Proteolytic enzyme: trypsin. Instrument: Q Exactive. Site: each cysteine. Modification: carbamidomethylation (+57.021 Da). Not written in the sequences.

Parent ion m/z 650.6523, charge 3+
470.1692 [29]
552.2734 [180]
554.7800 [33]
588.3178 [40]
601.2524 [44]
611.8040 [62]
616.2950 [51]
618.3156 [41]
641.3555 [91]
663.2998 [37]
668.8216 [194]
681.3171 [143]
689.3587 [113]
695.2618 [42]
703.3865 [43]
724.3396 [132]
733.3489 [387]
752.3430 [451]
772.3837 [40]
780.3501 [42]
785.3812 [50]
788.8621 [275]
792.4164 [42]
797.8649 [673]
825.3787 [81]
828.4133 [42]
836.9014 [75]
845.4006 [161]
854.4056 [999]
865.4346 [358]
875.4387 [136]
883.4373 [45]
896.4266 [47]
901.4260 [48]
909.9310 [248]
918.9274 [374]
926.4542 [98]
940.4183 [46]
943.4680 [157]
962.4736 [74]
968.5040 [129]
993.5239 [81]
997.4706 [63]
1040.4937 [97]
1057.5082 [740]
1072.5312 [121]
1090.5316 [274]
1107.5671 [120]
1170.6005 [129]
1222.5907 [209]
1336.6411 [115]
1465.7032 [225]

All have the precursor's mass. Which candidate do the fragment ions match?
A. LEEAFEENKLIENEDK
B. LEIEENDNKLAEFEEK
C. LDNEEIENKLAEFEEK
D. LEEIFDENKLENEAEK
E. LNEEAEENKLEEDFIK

B; LEIEENDNKLAEFEEK.

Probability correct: 99%
What each peak is: {"y14(2+)": 854.4056, "y13(2+)": 797.8649, "y6": 752.3430, "y12(2+)": 733.3489, "y15(2+)": 918.9274, "y7": 865.4346, "y13-18(2+)": 788.8621, "y9-17": 1090.5316, "y15-18(2+)": 909.9310, "y12": 1465.7032, "y10": 1222.5907, "y11(2+)": 668.8216, "y4": 552.2734, "y14-18(2+)": 845.4006, "y5": 681.3171, "y12-18(2+)": 724.3396, "y9": 1107.5671, "y11": 1336.6411, "b7-18": 825.3787, "y8": 993.5239, "y10(2+)": 611.8040, "y5-18": 663.2998}